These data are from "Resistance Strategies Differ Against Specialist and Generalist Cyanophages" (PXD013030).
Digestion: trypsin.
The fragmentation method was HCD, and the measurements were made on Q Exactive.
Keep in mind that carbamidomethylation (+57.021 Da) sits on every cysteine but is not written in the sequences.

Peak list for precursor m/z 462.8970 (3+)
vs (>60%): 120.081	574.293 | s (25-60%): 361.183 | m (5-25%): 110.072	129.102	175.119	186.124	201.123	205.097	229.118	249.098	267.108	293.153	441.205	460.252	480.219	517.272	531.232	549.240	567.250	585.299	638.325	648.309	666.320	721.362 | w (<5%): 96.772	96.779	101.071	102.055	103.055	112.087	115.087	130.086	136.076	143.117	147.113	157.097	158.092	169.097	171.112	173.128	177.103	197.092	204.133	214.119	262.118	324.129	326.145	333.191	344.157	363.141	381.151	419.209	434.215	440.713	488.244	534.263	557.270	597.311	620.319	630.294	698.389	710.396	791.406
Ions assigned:
y1 +R: 175.119
y3 +GE: 361.183
y4 +V: 460.252
y5 +G: 517.272
y6 +G: 574.293
y7 +F: 721.362
b2 +EH: 267.108
b3 +G: 324.129
b4 +G: 381.151
b5 +V: 480.219
b6 +S: 567.250
b7 +V: 666.320
y1-NH3: 158.092
y3-NH3: 344.157
y6-NH3: 557.270
y13-H2O++: 620.319
b2-H2O: 249.098
b4-H2O: 363.141
b6-H2O: 549.240
b7-H2O: 648.309
a1: 102.055
a7: 638.325
internal-GV-CO: 129.102
internal-GV: 157.097
internal-FG-CO: 177.103
internal-FG: 205.097
internal-GGV: 214.119
internal-FGG: 262.118
immonium H: 110.072
immonium R-NH3: 112.087
immonium F: 120.081
Candidate: EHGGVSVFGGVGER
Confidence in the match: 99%
Lower-ranked matches: n/a
Modified residues: none | Formula: C59H91N19O20 | Precursor mass error: +0.3 ppm | Intensity explained: 74% | Backbone bonds with an ion: 11 of 13 | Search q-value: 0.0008 | Observed mass: 1385.669 Da | Residues whose order the peaks leave open: E1-H2, G12-E13